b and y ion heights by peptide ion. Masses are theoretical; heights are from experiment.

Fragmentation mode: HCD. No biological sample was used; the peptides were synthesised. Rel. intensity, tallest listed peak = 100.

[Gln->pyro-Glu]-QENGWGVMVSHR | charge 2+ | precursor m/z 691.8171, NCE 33
175.119 27 y1
241.082 3 b2
312.178 7 y2
355.125 21 b3
393.208 4 y7^2
399.210 37 y3
412.146 46 b4
486.248 5 y8^2
498.278 22 y4
514.758 5 y9^2
598.226 20 b5
629.319 61 y5
655.247 28 b6
728.387 16 y6
754.315 6 b7
785.409 100 y7
971.488 11 y8
1028.509 4 y9

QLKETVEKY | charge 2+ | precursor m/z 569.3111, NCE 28
182.081 81 y1
242.150 27 b2
310.176 100 y2
439.219 35 y3
448.740 23 y7^2
478.774 50 b8^2
499.287 12 b4
505.282 12 y8^2
538.287 19 y4
600.335 8 b5
639.335 31 y5
699.404 27 b6
768.377 38 y6
828.446 54 b7
896.472 81 y7
956.541 19 b8
1009.556 8 y8

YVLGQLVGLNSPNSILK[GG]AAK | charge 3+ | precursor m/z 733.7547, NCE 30
147.113 9 y1
218.150 12 y2
263.139 100 b2
289.187 26 y3
376.223 11 b3
433.245 3 b4
528.314 47 y9^2
531.325 27 y4
561.303 8 b5
571.830 14 y10^2
628.852 6 y11^2
644.409 32 y5
674.387 16 b6
685.394 5 y12^2
713.904 25 y13^2
757.493 11 y6
763.438 23 y14^2
773.456 6 b7
819.981 22 y15^2
830.477 11 b8
844.525 22 y7
884.010 4 y16^2
912.521 18 y17^2
943.561 7 b9
958.568 17 y8
969.063 33 y18^2
1055.621 73 y9
1057.604 9 b10
1142.653 26 y10
1144.636 10 b11
1256.696 28 y11
1369.780 6 y12
1426.801 31 y13
1525.870 6 y14

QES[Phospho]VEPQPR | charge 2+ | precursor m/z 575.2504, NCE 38
175.119 6 y1
249.145 3 y4^2
258.108 3 b2
272.172 20 y2
400.230 3 y3
497.283 100 y4
626.326 30 y5
725.394 9 y6
892.392 1 y7

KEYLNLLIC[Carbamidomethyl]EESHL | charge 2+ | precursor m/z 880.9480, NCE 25
258.145 20 b2
269.161 51 y2
356.193 36 y3
421.208 24 b3
485.235 15 y4
534.292 38 b4
614.278 15 y5
648.335 9 b5
761.419 49 b6
774.309 100 y6
815.401 88 b13^2
874.503 50 b7
887.393 76 y7
987.587 53 b8
1000.477 78 y8
1113.561 23 y9
1147.618 8 b9
1227.604 39 y10
1276.661 5 b10
1340.688 12 y11

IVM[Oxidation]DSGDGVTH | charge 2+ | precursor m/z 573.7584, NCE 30
156.077 39 y1
213.160 77 b2
257.124 53 y2
356.193 4 y3
360.195 30 b3
413.214 32 y4
467.682 67 y9^2
475.222 6 b4
517.216 62 y10^2
528.241 9 y5
562.254 4 b5
585.263 33 y6
672.295 47 y7
787.322 82 y8
934.357 100 y9
1033.426 12 y10

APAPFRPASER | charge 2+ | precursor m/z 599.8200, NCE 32
169.097 63 b2
175.119 100 y1
240.134 27 b3
304.162 2 y2
337.187 5 b4
391.194 2 y3
480.257 46 y8^2
515.775 15 y9^2
559.283 52 y5
564.301 24 y10^2
640.357 15 b6
808.446 5 b8
862.453 8 y7
895.478 2 b9
959.506 8 y8
1024.521 61 b10
1030.543 3 y9